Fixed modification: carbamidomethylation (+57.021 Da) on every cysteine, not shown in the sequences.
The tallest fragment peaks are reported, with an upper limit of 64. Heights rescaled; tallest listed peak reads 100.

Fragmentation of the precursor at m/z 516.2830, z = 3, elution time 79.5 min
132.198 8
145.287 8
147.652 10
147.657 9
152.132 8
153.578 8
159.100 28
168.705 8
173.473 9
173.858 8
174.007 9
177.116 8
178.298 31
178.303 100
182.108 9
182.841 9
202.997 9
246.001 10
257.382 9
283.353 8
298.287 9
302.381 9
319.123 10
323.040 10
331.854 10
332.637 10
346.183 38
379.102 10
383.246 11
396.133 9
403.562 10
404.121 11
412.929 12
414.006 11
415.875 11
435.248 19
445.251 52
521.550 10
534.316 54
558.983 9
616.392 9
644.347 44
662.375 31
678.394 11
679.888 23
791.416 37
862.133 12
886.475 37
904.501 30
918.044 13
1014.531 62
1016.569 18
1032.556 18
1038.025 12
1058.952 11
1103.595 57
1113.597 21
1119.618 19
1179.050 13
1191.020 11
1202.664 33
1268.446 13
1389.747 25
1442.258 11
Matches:
1) DGRVAQLEQVYIR [firm, 99%]
Modifications: none | Elemental formula: C67H111N21O21 | Calculated monoisotopic mass: 1545.8263 Da | Precursor mass error: +0.5 ppm | Backbone bonds with an ion: 10 of 12 | Taxon: Homo sapiens | Observed mass: 1545.827 Da | Residues whose order the peaks leave open: D1-G2, Y11-I12
Fragment annotation:
132.198 8 ?
145.287 8 ?
147.652 10 ?
147.657 9 ?
152.132 8 ?
153.578 8 ?
159.100 28 z1
168.705 8 ?
173.473 9 ?
173.858 8 ?
174.007 9 ?
177.116 8 ?
178.298 31 ?
178.303 100 ?
182.108 9 ?
182.841 9 ?
202.997 9 ?
246.001 10 ?
257.382 9 ?
283.353 8 ?
298.287 9 ?
302.381 9 ?
319.123 10 ?
323.040 10 ?
331.854 10 ?
332.637 10 ?
346.183 38 c3
379.102 10 ?
383.246 11 ?
396.133 9 ?
403.562 10 ?
404.121 11 ?
412.929 12 ?
414.006 11 ?
415.875 11 ?
435.248 19 z3
445.251 52 c4
521.550 10 ?
534.316 54 z4
558.983 9 ?
616.392 9 ?
644.347 44 c6
662.375 31 z5
678.394 11 y5
679.888 23 z11++
791.416 37 z6
862.133 12 ?
886.475 37 c8
904.501 30 z7
918.044 13 ?
1014.531 62 c9
1016.569 18 ?
1032.556 18 z8
1038.025 12 ?
1058.952 11 ?
1103.595 57 z9
1113.597 21 c10
1119.618 19 y9
1179.050 13 ?
1191.020 11 ?
1202.664 33 z10
1268.446 13 ?
1389.747 25 c12
1442.258 11 ?

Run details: The sample under study is from Homo sapiens. Sample details: strain: U2OS; material: cells; genotype: HPF1 knockout; treatment: hydrogen peroxide; dose: 2 mM; time: 10 min; extract: nuclear soluble fraction, mono-ADP-ribose peptide enrichment. Protease used: trypsin. The spectra come from Orbitrap Fusion Lumos, and fragmentation was by ETD.